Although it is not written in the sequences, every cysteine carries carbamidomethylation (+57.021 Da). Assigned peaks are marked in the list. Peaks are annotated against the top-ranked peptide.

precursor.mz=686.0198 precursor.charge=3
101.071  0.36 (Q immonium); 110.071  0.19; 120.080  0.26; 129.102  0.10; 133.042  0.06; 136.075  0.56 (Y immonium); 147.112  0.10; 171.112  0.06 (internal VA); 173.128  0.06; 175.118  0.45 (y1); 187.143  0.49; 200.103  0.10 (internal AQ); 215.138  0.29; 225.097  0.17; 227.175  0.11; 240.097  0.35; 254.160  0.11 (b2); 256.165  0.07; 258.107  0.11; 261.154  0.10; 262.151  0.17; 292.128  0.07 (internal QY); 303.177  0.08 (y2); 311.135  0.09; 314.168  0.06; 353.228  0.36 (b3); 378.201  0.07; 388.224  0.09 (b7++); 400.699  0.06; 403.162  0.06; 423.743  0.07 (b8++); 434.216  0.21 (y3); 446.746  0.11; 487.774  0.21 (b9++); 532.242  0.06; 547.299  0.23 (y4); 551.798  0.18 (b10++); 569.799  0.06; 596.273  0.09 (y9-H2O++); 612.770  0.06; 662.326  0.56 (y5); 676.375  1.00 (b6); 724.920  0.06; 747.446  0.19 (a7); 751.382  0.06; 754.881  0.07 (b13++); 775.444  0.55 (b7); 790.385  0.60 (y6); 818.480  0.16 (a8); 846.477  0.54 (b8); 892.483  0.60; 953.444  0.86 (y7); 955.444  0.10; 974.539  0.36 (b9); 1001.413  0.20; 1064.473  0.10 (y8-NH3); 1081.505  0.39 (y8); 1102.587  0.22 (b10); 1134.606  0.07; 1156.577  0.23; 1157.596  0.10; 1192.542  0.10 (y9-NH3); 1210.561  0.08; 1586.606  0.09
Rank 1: RPVPPEVAQQYQDIMQR with an M+1 precursor (very likely, 90%)
Mods: none
Molecular formula: C89H143N27O27S
Monoisotopic mass: 2054.0367 Da
Bond coverage: 13 of 16
Source protein: Coiled-coil and C2 domain-containing protein 1A (CC2D1A, Q6P1N0)
Location: 870-886
Order not fixed by the main ion series: R1-P2, P4-E6

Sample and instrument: organism=Homo sapiens. The sample: fraction: 05. The digest was prepared with trypsin. Fragmentation method: HCD.